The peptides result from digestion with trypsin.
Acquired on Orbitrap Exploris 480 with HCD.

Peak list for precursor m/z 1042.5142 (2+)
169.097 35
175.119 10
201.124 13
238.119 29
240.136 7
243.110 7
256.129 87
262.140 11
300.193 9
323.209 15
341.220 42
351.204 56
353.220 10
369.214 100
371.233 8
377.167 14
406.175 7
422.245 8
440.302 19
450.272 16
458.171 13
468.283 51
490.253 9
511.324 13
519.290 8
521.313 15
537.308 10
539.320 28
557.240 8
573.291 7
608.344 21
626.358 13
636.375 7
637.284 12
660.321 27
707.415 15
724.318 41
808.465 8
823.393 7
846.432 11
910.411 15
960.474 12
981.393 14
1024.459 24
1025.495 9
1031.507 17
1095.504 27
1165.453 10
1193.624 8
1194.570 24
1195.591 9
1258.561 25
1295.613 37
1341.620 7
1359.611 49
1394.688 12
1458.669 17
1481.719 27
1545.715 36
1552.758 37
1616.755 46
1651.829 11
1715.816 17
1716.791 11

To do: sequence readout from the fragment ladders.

The precursor m/z of 1042.5142 at charge 2+ translates to a neutral mass of 2083.014 Da.

y ions in order from the C-terminus, measured from water plus a proton (19.018):
y2 262.140: +243.122 = possibly D + K, or R + S (order not shown)
y3 377.167: +115.027 = D
y4 490.253: +113.086 = L/I
y5 637.284: +147.031 = M(+15.99)
y6 724.318: +87.034 = S
y7 823.393: +99.075 = V
y8 910.411: +87.018 = S
y9 1024.459: +114.048 = N
y10 1095.504: +71.045 = A
y11 1258.561: +163.057 = Y
y12 1359.611: +101.050 = T
y13 1458.669: +99.058 = V
y14 1545.715: +87.046 = S
y15 1616.755: +71.040 = A
y16 1715.816: +99.061 = V
Step from the last y ion to MH+: 368.21 = an unread stretch

Series: b; read from: N-terminus; start: a proton (1.007):
b2 169.097: +168.090 = possibly A + P (order not shown)
b3 256.129: +87.032 = S
b4 369.214: +113.085 = L/I
b5 468.283: +99.069 = V
b6 539.320: +71.037 = A
b7 626.358: +87.038 = S

Reading, N- to C-terminus: [168.090 Da]SLVASVTYANSVSM[Oxidation]LD[243.122 Da] (unresolved stretches are given as masses). Any L could be I.

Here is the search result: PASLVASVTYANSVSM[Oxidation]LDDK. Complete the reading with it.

The gap of 168.090 is PA, calculated 168.090.
The gap of 243.122 is DK, calculated 243.122.
The whole peptide comes to 2083.014 Da, against 2083.014 measured.

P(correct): 0.99
Peak labels: 262.140 [y2 +DK], 377.167 [y3 +D], 490.253 [y4 +L], 637.284 [y5 +M[Oxidation]], 724.318 [y6 +S], 823.393 [y7 +V], 910.411 [y8 +S], 1024.459 [y9 +N], 1095.504 [y10 +A], 1258.561 [y11 +Y], 1359.611 [y12 +T], 1458.669 [y13 +V], 1545.715 [y14 +S], 1616.755 [y15 +A], 1715.816 [y16 +V], 169.097 [b2 +PA], 256.129 [b3 +S], 369.214 [b4 +L], 468.283 [b5 +V], 539.320 [b6 +A], 626.358 [b7 +S], 573.291 [y5-64], 660.321 [y6-64], 1031.507 [y10-64], 1194.570 [y11-64], 1295.613 [y12-64], 1341.620 [y12-18], 1394.688 [y13-64], 1481.719 [y14-64], 1552.758 [y15-64], 1651.829 [y16-64], 238.119 [b3-18], 351.204 [b4-18], 450.272 [b5-18], 521.313 [b6-18], 608.344 [b7-18], 707.415 [b8-18], 808.465 [b9-18], 341.220 [a4], 511.324 [a6], 201.124 [internal SL], 300.193 [internal SLV], 371.233 [internal ASLV]